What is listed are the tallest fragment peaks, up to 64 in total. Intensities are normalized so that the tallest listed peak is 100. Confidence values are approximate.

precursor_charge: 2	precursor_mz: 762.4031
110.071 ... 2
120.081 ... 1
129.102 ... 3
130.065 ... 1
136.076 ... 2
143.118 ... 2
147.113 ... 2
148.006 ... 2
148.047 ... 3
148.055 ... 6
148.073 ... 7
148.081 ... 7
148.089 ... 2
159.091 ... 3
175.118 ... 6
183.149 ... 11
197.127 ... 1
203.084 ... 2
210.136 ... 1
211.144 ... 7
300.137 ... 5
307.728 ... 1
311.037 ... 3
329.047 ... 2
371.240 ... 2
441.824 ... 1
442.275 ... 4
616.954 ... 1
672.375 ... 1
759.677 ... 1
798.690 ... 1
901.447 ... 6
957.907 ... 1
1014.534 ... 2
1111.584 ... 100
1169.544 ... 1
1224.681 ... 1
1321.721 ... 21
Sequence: AMPLPLNDVAQAQR, probability 0.99
Modifications: none | Chemical formula: C65H110N20O20S | Calculated mass: 1522.7926 Da | Precursor error: -0.6 ppm | Explained intensity: 71% | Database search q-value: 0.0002 | Protein: Capping protein, Arp2/3 and myosin-I linker protein 2 (CARMIL2, Q6F5E8) | Species: Homo sapiens
Interpreted peaks:
mz,ion
175.118,y1
183.149,internal PL-CO
203.084,b2
211.144,internal PL
300.137,b3
672.375,y6
901.447,y8
1014.534,y9
1111.584,y10
1321.721,y12

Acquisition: The biological material was derived from Homo sapiens. Sample conditions: strain: Jurkat T cells with Raji B cells; material: cell lysate; extract: Strep-Tactin affinity purification of PD-1 complexes. The sample was digested using trypsin. Acquisition was done on Orbitrap Fusion Lumos. The software merged each recognised isotope cluster into one peak at charge 1.